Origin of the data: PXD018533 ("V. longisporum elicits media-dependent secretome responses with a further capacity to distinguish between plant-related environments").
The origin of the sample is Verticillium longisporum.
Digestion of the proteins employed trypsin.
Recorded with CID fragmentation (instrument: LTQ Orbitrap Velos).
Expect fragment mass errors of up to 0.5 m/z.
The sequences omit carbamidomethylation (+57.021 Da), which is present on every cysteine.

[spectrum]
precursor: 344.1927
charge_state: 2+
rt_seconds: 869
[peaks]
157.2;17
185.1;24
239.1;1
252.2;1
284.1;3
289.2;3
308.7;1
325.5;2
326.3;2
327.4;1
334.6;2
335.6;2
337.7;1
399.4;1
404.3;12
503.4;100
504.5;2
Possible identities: {"LAVDGGR": 0.45, "IAVDGGR": 0.45}
Precursor neutral mass: 686.371 Da
Annotated peaks, taking the likeliest candidate:
289.2,y3
404.3,y4
503.4,y5
185.1,b2
284.1,b3
157.2,a2 or y1-18
504.5,y5 isotope